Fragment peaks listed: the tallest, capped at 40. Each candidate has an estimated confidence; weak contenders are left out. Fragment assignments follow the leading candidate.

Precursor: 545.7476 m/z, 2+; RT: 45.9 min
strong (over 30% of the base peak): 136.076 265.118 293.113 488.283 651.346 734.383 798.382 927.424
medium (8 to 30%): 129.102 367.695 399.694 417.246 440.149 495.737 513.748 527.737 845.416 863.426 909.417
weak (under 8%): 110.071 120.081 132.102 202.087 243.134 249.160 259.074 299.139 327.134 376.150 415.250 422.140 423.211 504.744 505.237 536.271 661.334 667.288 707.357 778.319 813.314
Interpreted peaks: 132.102 -> y1 +L, 417.246 -> y3 +RE, 488.283 -> y4 +A, 651.346 -> y5 +Y, 798.382 -> y6 +M(+15.99), 399.694 -> y6²⁺, 927.424 -> y7 +E, 293.113 -> b2 +YE, 440.149 -> b3 +M(+15.99), 243.134 -> y2-H2O, 734.383 -> y6-CH4SO, 367.695 -> y6-CH4SO²⁺, 863.426 -> y7-CH4SO, 909.417 -> y7-H2O, 376.150 -> b3-CH4SO, 422.140 -> b3-H2O, 265.118 -> a2, 513.748 -> p-CH4SO²⁺, 136.076 -> imm. Y
Rank 1: YEM(+15.99)YAREL
Confidence: 99%
Modifications: oxidation on M3 | Chemical formula: C48H71N11O16S | Calculated mass: 1089.4801 Da | Bonds covered: 6 of 7 | Species: Homo sapiens | Order not fixed by the main ion series: R6-E7

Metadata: The biological material was derived from Homo sapiens. Protease: none. Instrument: Orbitrap Fusion Lumos (fragmentation by HCD).